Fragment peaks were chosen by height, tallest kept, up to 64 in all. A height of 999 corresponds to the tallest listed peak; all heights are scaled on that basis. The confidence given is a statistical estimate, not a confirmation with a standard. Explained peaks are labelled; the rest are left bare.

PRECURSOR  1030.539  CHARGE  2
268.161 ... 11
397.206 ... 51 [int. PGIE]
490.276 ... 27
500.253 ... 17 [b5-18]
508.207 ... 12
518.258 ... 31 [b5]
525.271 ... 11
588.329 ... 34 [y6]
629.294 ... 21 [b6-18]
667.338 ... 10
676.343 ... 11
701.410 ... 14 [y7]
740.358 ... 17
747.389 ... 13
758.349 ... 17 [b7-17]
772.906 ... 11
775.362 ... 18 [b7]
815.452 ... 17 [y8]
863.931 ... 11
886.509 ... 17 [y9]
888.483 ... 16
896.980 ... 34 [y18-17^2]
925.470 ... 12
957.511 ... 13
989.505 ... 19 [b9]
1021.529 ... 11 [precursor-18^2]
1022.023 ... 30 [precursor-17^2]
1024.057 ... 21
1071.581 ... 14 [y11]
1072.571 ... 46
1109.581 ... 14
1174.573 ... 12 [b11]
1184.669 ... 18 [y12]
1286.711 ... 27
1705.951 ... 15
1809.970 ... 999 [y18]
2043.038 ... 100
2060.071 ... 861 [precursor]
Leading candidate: SYPGIEQTLNAANLEAAVAK
Assignment confidence: 0.90
Not ruled out: none in contention
Elemental formula: C90H146N24O31
Monoisotopic mass: 2059.0586 Da
Cleavages seen: 9 of 19
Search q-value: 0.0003
Protein match: RagB/SusD domain protein (Fjoh_0404, A5FMX2)
Residues: 454-473
Observed mass: 2059.063 Da
Specificity: one end was not made by the enzyme
Residues the ladder does not order: S1-Y2, P3-I5, E6-Q7, N10-A11, E15-K20

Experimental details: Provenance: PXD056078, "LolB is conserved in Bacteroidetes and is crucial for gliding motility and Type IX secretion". Source organism: Flavobacterium johnsoniae. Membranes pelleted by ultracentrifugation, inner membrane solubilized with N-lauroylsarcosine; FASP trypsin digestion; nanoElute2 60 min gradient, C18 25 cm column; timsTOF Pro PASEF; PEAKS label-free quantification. The proteins were cleaved with trypsin. The instrument used was timsTOF Pro.